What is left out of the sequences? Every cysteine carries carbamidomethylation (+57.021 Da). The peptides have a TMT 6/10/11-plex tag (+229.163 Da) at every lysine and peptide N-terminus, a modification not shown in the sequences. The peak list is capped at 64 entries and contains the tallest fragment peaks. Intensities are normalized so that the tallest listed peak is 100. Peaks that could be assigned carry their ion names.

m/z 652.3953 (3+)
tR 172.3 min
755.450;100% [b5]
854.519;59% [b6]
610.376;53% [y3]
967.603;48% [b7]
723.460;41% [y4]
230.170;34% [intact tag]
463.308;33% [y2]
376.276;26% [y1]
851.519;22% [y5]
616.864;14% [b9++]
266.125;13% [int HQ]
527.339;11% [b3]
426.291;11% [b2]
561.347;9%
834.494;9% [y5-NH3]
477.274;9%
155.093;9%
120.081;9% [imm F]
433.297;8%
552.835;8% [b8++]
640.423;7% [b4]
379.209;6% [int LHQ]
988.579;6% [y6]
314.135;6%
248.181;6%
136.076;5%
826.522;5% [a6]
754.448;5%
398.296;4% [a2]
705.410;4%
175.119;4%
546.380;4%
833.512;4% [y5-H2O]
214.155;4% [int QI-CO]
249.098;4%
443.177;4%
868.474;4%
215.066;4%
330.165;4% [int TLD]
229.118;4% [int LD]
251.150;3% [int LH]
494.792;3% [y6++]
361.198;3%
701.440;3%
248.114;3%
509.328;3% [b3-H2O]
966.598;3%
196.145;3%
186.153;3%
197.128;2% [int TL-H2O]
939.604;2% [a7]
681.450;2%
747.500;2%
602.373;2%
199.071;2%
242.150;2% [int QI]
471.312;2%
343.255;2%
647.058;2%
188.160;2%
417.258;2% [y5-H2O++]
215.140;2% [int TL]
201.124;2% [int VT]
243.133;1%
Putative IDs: {"PVTLDVLHQIFSK": 0.99}
Mods: only the fixed ones
Molecular formula: C86[13C]8H153N19[15N]2O23
Calculated monoisotopic mass: 1954.1657 Da
Precursor mass error: -0.8 ppm
Share of listed intensity explained: 82%
Bonds covered: 11 of 12
Precursor neutral mass: 1954.164 Da
Residues the ladder does not order: P1-V2

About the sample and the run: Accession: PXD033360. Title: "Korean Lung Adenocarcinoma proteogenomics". The sample material stems from Homo sapiens. Experimental condition: material: lung tissue; clinical group: never-smoker lung adenocarcinoma without EGFR or ALK alteration; extract: tryptic peptides, high-pH reversed-phase fraction, global proteome; fraction: 7. Protein digestion was performed with trypsin. Fragmentation: HCD; instrument: Q Exactive.